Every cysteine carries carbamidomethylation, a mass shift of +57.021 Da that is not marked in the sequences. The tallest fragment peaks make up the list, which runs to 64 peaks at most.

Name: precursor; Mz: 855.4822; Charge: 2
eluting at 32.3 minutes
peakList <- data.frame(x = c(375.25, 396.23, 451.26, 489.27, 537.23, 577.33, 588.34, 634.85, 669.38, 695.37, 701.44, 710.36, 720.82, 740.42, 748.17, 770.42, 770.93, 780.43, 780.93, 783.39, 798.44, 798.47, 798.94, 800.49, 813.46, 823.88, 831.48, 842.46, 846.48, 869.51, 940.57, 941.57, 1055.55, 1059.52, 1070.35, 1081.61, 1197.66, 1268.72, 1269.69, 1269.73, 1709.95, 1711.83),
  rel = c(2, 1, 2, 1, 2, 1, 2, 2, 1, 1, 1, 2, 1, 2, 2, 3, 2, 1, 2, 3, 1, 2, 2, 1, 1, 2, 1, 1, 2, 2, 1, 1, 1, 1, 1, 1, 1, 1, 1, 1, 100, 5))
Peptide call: IGTGLAQEAAPLVDKAR (prob. 90%)
PTMs: none
Chemical formula: C74H128N22O24
Monoisotopic mass: 1708.9472 Da
Error: +1.6 ppm
Matched intensity: 72%
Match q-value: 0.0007
Peak annotations: 489.27 = y4; 588.34 = y5; 634.85 = y12^2; 701.44 = y6; 770.42 = b8; 798.47 = y7; 798.94 = y16^2; 846.48 = p-18^2; 869.51 = y8; 940.57 = y9; 941.57 = y9 13C; 1197.66 = y11; 1709.95 = p

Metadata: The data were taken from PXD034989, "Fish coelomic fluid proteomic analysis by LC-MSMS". Protein digestion was performed with trypsin. The measurements were made on timsTOF Pro.